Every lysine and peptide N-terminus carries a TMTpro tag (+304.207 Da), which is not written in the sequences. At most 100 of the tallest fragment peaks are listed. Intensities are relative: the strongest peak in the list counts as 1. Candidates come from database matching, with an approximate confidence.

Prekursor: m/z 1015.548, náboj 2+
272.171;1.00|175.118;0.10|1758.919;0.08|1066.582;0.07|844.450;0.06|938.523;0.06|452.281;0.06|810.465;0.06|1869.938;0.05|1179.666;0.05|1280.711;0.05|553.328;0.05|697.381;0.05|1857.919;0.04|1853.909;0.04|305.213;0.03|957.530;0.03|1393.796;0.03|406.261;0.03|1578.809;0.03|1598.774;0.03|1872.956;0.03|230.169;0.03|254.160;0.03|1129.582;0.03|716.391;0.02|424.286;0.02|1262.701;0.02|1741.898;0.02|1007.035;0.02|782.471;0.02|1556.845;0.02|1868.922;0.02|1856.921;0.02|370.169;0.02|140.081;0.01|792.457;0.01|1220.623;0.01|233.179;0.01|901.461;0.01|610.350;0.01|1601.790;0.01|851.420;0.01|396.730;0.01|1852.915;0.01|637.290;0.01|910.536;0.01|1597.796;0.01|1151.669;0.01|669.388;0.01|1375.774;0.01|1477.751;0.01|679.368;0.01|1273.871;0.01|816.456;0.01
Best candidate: FTGSIQQLTIYSDPR
Confidence: very high, 99%
Other possibilities: -
Elemental formula: C85[13C]7H145N21[15N]2O28; Monoisotopic mass: 2029.0805 Da; Matched intensity: 79%; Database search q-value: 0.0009; Protein match: Collagen alpha-1(XV) chain (Col15a1, O35206); Protein positions: 215-229; Protein's organism: Mus musculus; Measured neutral mass: 2029.081 Da; Order taken from the database: S12-D13
Assigned peaks: {"272.171": "y2", "175.118": "y1", "1758.919": "b13", "1066.582": "b7", "938.523": "b6", "452.281": "b1", "810.465": "b5", "1179.666": "b8", "1280.711": "b9", "553.328": "b2", "697.381": "b4", "305.213": "intact tag", "1393.796": "b10", "1578.809": "y14", "254.160": "y2-H2O", "424.286": "a1", "1262.701": "b9-H2O", "1741.898": "b13-NH3", "1007.035": "p-NH3^2", "782.471": "a5", "1556.845": "b11", "370.169": "y3-NH3", "792.457": "b5-H2O", "1220.623": "y10", "610.350": "b3", "851.420": "y7", "637.290": "y5", "1151.669": "a8", "669.388": "a4", "1375.774": "b10-H2O", "1477.751": "y13", "679.368": "b4-H2O"}

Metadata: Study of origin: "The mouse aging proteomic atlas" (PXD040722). The sample under study is from Mus musculus. The protein sample was treated with trypsin for digestion. Measured on Orbitrap Fusion Lumos.